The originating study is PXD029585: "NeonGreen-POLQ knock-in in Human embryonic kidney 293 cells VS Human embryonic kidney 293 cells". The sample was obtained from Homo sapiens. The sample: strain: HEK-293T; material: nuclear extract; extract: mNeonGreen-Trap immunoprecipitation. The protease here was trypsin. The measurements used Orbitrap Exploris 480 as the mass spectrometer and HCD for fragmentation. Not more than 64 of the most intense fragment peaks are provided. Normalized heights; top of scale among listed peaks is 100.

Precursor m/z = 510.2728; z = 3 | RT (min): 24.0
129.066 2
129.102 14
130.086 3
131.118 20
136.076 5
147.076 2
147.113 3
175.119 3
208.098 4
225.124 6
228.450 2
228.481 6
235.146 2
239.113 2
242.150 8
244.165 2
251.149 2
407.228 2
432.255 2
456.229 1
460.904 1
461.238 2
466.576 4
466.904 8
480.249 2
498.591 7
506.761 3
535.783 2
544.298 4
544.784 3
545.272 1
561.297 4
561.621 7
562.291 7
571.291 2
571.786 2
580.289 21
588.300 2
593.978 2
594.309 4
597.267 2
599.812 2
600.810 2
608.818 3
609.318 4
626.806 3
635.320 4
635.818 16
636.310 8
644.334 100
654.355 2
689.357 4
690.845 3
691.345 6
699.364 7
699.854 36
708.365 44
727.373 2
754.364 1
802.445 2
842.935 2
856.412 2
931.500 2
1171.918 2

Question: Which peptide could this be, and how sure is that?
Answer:
* LQAERELQEREK	99%

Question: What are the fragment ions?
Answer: 129.102 (y1-H2O+) | 130.086 (y1-NH3+) | 147.113 (y1+) | 225.124 (b2-NH3+) | 242.150 (b2+) | 432.255 (y3+) | 535.783 (y8-NH3++) | 544.298 (y8++) | 561.297 (y4+) | 599.812 (y9-H2O++) | 608.818 (y9++) | 609.318 (y9++ 13C) | 635.818 (y10-NH3++) | 644.334 (y10++) | 689.357 (y5+) | 699.364 (y11-H2O++) | 699.854 (y11-NH3++) | 708.365 (y11++) | 727.373 (b6+) | 802.445 (y6+)

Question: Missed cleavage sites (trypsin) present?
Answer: Missed cleavage count: 2; located after R5 and R10.

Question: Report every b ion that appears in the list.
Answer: b2 and b6.

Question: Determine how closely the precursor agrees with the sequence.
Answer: Taking 510.2741 as the calculated m/z, the error equals -2.6 ppm.